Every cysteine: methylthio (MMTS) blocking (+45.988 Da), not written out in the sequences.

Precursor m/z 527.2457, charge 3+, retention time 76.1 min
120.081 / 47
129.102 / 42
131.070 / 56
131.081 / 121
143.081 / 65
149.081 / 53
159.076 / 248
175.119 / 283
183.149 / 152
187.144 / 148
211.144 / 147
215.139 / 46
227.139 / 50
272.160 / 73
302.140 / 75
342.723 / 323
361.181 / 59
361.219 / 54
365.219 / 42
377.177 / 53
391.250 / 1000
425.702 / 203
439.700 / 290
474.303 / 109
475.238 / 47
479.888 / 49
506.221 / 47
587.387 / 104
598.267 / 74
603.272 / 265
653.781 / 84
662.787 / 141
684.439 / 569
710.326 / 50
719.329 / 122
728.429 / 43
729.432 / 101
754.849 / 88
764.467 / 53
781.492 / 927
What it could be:
#1 AAIEAAIAEVPESDR and a calcium ion in place of two protons (+37.947 Da), position not fixed by the fragments (good)
Protein: Uncharacterized protein (AXG93_399s1250, A0A176WL04)
Peak annotations:
175.119  y1 +R
377.177  y3 +SD
506.221  y4 +E
603.272  y5 +P
302.140  y5++
598.267  y11++
662.787  y12++ +E
719.329  y13++ +I
479.888  y13+++
754.849  y14++ +A
143.081  b2 +AA
653.781  y12-H2O++
710.326  y13-H2O++

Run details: Sample origin: Marchantia polymorpha. Digestion protease: trypsin. Spectra were recorded on Orbitrap Exploris 480 using HCD fragmentation.